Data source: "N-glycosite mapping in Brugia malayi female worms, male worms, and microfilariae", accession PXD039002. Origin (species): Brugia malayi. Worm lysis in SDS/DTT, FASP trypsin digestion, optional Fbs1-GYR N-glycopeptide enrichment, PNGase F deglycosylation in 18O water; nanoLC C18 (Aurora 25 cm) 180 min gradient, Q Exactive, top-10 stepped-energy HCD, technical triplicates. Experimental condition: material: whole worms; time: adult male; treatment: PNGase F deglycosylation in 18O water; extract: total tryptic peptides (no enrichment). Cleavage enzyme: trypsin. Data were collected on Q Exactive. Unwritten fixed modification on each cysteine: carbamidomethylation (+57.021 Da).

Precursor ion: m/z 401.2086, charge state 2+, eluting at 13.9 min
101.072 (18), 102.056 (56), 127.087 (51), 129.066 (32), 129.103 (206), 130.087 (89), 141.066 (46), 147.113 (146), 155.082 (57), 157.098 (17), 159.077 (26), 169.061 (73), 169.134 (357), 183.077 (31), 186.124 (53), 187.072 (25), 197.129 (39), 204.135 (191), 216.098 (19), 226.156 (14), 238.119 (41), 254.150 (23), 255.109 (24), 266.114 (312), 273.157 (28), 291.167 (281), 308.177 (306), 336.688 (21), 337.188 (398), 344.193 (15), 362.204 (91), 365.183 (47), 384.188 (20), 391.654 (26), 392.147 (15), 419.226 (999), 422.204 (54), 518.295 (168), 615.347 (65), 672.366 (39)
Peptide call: EGPVGASGK
How sure: confident
Share of listed intensity explained: 86% | Protein: Bm5663 (Bm5663, A0A0J9YA43) | Species: Brugia malayi | Measured neutral mass: 800.403 Da | Residues whose order the peaks leave open: none
Fragment ions:
101.072 internal GA-CO
102.056 a1
127.087 internal GP-CO
129.066 internal GA
129.103 y1-H2O
130.087 y1-NH3
147.113 y1
155.082 internal GP
157.098 internal VG
159.077 a2
169.061 b2-H2O
169.134 internal PV-CO
186.124 y2-H2O
187.072 b2
197.129 internal PV
204.135 y2
216.098 internal GAS
254.150 internal GPV
266.114 b3-H2O
273.157 y3-H2O
291.167 y3
308.177 y7++
336.688 y8++
344.193 y4-H2O
362.204 y4
365.183 b4-H2O
419.226 y5
422.204 b5-H2O
518.295 y6
615.347 y7
672.366 y8